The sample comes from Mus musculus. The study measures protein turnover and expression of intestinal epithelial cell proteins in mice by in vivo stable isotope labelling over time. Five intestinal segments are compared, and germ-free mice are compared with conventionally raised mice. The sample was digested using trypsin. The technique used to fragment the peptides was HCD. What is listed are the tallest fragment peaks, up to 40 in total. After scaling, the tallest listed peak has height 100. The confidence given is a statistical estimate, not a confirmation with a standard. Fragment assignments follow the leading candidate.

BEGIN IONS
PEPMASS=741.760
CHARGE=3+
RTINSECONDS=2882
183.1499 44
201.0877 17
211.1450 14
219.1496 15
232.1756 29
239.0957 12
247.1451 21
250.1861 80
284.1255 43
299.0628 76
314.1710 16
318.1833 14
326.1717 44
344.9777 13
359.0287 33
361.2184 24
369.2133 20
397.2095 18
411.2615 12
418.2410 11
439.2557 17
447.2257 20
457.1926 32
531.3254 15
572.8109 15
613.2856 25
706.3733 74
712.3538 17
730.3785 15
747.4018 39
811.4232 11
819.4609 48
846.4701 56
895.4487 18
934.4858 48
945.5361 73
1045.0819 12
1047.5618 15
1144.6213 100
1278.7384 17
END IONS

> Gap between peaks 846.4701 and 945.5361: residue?
With a residue mass of 99.0684, valine (V) matches the gap of 99.0660.

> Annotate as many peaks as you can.
250.1861 [y2], 706.3733 [y6], 819.4609 [y7], 934.4858 [y8], 1047.5618 [y9], 1144.6213 [y10], 572.8109 [y10(2+)], 1278.7384 [y11], 1045.0819 [y19(2+)], 232.1756 [b2], 418.2410 [b4], 531.3254 [b5], 747.4018 [b7], 846.4701 [b8], 945.5361 [b9], 361.2184 [y3-18], 730.3785 [b7-17], 183.1499 [int(PI-28)], 211.1450 [int(PI)], 284.1255 [int(PAD)], 314.1710 [int(DVV)], 326.1717 [int(PID)], 397.2095 [int(PADI)], 439.2557 [int(PIDL)], 457.1926 [int(PTEE)], 613.2856 [int(PADITD)]

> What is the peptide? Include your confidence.
* K(+6)PADITDVVK(+6)PIDLPTEEPK(+6) (99%)

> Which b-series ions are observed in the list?
b2, b4, b5, b7, b8 and b9.